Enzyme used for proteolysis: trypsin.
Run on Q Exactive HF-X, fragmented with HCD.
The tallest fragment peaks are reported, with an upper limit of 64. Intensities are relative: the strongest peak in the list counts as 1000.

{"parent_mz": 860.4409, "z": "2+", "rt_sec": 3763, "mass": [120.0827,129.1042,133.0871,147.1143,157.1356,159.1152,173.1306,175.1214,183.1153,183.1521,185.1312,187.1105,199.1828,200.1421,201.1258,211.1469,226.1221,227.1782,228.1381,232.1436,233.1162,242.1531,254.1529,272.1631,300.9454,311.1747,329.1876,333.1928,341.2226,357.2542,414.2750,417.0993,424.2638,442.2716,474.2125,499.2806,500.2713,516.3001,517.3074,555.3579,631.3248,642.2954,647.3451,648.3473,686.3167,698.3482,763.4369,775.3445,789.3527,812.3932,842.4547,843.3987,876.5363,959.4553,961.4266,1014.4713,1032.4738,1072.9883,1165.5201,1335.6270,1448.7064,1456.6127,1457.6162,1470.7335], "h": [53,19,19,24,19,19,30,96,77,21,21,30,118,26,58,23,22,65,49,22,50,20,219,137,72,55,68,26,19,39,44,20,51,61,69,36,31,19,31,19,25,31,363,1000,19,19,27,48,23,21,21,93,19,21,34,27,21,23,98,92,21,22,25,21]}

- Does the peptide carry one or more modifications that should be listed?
  No, nothing to report.

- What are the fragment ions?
  233.1162 y2
775.3445 y7
961.4266 y8
1165.5201 y10
1335.6270 y12
1448.7064 y13
201.1258 b2
272.1631 b3
442.2716 b5
555.3579 b6
183.1153 b2-H2O
254.1529 b3-H2O
424.2638 b5-H2O
1470.7335 b14-NH3
173.1306 a2
414.2750 a5
228.1381 GLG internal
242.1531 ALG internal
329.1876 SALG internal
341.2226 LGLG internal
120.0827 imm. F

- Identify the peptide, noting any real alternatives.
  ISALGLGFWHNFGSVD
Confidence: secure
Runners-up: none